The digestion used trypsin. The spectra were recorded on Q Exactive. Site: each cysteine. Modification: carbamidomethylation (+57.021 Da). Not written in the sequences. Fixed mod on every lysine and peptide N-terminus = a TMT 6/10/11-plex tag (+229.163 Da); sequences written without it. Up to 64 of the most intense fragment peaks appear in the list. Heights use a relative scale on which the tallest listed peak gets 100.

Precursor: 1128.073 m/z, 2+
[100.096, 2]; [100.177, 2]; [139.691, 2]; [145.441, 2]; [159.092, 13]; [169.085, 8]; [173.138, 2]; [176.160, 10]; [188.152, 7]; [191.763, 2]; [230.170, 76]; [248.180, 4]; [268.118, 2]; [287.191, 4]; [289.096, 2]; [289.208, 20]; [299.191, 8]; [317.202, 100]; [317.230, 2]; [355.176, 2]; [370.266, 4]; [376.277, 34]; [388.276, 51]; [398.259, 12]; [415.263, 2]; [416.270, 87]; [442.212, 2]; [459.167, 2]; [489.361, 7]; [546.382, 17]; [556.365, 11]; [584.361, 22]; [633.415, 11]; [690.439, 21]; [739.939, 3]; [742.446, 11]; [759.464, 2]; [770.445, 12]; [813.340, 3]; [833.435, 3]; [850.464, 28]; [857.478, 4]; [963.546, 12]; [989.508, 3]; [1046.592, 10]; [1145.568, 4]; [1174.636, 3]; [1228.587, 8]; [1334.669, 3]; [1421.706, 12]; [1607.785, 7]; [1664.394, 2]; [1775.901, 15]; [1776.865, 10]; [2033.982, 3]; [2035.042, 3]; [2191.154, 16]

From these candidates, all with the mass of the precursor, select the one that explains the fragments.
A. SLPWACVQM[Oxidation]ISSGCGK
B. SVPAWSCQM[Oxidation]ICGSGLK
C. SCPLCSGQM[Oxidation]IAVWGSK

SVPAWSCQM[Oxidation]ICGSGLK, option B.

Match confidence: very strong, 99%
Ion assignments:
| m/z | ion |
|---|---|
| 159.092 | imm W |
| 230.170 | whole tag |
| 289.096 | int. CQ |
| 289.208 | a1 |
| 317.202 | b1 |
| 355.176 | int. PAW |
| 376.277 | y1 |
| 388.276 | a2 |
| 398.259 | b2-H2O |
| 416.270 | b2 |
| 442.212 | int. PAWS |
| 489.361 | y2 |
| 546.382 | y3 |
| 556.365 | a4 |
| 584.361 | b4 |
| 633.415 | y4 |
| 690.439 | y5 |
| 742.446 | a5 |
| 770.445 | b5 |
| 833.435 | y6-NH3 |
| 850.464 | y6 |
| 857.478 | b6 |
| 963.546 | y7 |
| 1046.592 | y8-CH4SO |
| 1145.568 | b8 |
| 1421.706 | y11-CH4SO |
| 1607.785 | y12-CH4SO |